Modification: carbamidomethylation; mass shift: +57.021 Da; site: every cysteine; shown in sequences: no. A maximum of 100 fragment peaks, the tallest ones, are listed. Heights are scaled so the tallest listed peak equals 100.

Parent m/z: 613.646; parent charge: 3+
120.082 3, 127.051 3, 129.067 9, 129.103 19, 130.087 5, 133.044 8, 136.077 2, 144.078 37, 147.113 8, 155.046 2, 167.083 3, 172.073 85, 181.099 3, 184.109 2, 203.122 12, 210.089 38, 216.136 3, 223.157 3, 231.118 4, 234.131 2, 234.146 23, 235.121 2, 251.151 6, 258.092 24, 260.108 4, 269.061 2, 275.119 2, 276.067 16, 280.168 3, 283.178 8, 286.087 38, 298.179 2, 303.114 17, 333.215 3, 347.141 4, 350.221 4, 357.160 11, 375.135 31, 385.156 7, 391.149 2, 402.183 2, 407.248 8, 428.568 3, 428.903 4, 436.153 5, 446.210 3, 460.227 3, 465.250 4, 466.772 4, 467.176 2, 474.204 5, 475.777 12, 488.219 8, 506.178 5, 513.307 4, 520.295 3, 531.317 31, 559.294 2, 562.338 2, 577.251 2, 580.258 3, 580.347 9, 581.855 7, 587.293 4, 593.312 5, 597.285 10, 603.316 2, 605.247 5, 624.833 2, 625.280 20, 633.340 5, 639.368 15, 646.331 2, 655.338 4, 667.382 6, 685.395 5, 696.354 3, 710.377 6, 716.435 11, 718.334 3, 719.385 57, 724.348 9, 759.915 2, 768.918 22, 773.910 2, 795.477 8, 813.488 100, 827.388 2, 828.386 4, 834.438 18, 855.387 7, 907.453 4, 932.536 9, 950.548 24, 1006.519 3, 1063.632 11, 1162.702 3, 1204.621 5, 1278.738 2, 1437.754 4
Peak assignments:
- 813.49: y8
- 172.07: b1
- 719.39: y13++
- 286.09: b2-NH3
- 144.08: a1
- 531.32: y5
- 375.14: internal VCD
- 950.55: y9
- 234.15: y2
- 768.92: y14++
- 129.10: y1-H2O
- 834.44: y15++
- 303.11: b2
- 276.07: internal CD
- 639.37: y12++
- 475.78: y9++
- 203.12: internal MV-CO
- 1063.63: y10
- 716.44: y7
- 932.54: y9-H2O
- 580.35: internal PGKPTV
- 133.04: immonium C(cam)
- 795.48: y8-H2O
- 488.22: internal CDVL
- 407.25: y8++
- 283.18: internal PGK
- 147.11: y1
- 385.16: b3-NH3
- 581.86: y11++
- 710.38: y13-H2O++
- 251.15: internal LH
- 474.20: internal VCDV
- 130.09: y1-NH3
- 506.18: internal MVCD
- 260.11: internal VC
- 231.12: internal MV
- 513.31: y5-H2O
- 465.25: internal DVLH
- 1437.75: y13
- 350.22: internal VLH
- 466.77: y9-H2O++
- 1162.70: y11
- 333.22: y3
- 216.14: y2-H2O
- 280.17: internal PTV-H2O
- 223.16: internal LH-CO
- 391.15: internal MVC
- 402.18: b3
- 235.12: internal HP
- 759.92: y14-H2O++
- 275.12: a2
- 298.18: internal PTV
Best candidate: (+43.01)-QMVCDVLHPGKPTVSK [0.80]
Observed mass: 1837.916 Da

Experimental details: The origin of the sample is Trichoplusia ni. Experimental condition: strain: High Five cells; material: purified recombinant human UBR4/KCMF1/CALM1 complex with copurified insect proteins; extract: HisTrap affinity and size-exclusion purification. The protein sample was treated with trypsin for digestion. Spectra from Orbitrap Exploris 480, fragmentation method HCD.